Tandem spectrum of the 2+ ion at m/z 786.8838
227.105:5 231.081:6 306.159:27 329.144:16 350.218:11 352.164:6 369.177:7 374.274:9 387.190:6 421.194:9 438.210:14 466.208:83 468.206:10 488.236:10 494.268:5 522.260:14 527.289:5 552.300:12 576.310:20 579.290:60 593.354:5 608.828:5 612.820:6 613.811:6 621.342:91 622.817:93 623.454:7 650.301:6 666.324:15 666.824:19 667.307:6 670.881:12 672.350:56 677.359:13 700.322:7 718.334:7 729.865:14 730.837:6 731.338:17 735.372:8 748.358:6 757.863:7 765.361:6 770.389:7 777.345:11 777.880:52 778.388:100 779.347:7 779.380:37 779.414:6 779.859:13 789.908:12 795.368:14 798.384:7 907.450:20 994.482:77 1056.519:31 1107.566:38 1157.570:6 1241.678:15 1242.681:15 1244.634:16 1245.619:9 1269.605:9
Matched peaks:
  329.144 b3
  350.218 int(VHL)
  352.164 int(DVH)
  438.210 a4
  466.208 b4
  576.310 y5
  579.290 b5
  613.811 y11-H2O 2+
  622.817 y11 2+
  666.324 b6
  672.350 y12 2+
  677.359 y6
  729.865 y13 2+
  777.880 precursor-H2O 2+
  795.368 b7
  907.450 y8
  994.482 y9
  1107.566 y10
  1244.634 y11
Best hit: NDVHLSETTSSNLR
How sure: 99%
PTMs: none
Chemical formula: C63H105N21O26
Precursor mass error: -0.6 ppm
Matched intensity: 50%
Observed mass: 1571.753 Da
Order not fixed by the main ion series: S10-R14

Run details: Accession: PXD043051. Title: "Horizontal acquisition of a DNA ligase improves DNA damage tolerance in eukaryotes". The sample was sourced from Adineta vaga. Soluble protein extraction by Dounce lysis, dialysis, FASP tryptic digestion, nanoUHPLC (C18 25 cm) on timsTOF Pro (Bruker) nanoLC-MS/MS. Digestion was done with trypsin. Acquisition instrument: timsTOF Pro.